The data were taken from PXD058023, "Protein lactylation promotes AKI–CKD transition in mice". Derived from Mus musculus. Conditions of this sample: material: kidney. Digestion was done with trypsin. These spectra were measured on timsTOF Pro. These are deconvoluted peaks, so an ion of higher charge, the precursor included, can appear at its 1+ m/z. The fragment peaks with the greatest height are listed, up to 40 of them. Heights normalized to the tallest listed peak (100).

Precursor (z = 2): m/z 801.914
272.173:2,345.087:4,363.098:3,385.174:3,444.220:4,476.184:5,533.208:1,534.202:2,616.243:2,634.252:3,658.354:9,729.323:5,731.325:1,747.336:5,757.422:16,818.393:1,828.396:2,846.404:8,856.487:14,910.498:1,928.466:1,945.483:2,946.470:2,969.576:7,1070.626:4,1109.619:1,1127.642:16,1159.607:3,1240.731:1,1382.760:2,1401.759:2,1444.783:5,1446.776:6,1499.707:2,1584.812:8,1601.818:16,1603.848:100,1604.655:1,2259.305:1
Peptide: DSC(cam)IGTLVVK(hib)GDPR
Confidence: high
PTMs: carbamidomethylation on C3 and hydroxyisobutyrylation on K10
Monoisotopic mass: 1601.8083 Da
Intensity explained: 43%
Bond coverage: 9 of 13
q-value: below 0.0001
Protein: Complement C3 (C3, P01027)
Neutral mass: 1601.813 Da
Fragment assignments: {"y6": 757.422, "y10": 1127.642, "y7": 856.487, "y5": 658.354, "b8": 846.404, "y8": 969.576, "b7": 747.336, "b4": 476.184, "b7-H2O": 729.323, "b3-H2O": 345.087, "y9": 1070.626, "y4": 444.220, "b3": 363.098, "b6": 634.252, "b10": 1159.607, "b9": 945.483, "y2": 272.173, "b8-H2O": 828.396, "y12-H2O": 1382.760, "b6-H2O": 616.243, "b5": 533.208, "y11": 1240.731}